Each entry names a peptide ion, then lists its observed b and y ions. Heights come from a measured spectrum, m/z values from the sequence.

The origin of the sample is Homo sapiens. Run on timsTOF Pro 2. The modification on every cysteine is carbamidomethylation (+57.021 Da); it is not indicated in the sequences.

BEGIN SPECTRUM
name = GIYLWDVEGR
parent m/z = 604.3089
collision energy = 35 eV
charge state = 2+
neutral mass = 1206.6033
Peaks
334.176 [51%] <b3>
447.260 [16%] <b4>
460.251 [15%] <y4>
575.278 [45%] <y5>
748.366 [5%] <b6>
761.358 [100%] <y6>
874.442 [37%] <y7>
1037.505 [16%] <y8>
END SPECTRUM

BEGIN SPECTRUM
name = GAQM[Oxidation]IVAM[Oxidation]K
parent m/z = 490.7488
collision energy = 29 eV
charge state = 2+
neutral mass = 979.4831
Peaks
365.185 [100%] <y3>
464.254 [87%] <y4>
517.244 [89%] <b5>
577.338 [81%] <y5>
724.373 [76%] <y6>
852.432 [94%] <y7>
END SPECTRUM

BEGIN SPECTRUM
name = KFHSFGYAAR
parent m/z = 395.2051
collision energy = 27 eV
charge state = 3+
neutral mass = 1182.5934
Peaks
207.118 [35%] <b3++>
246.156 [34%] <y2>
317.193 [33%] <y3>
413.230 [26%] <b3>
454.722 [38%] <y8++>
480.257 [46%] <y4>
500.262 [4%] <b4>
528.257 [33%] <y9++>
537.278 [100%] <y5>
647.330 [32%] <b5>
684.346 [21%] <y6>
704.352 [14%] <b6>
771.378 [12%] <y7>
END SPECTRUM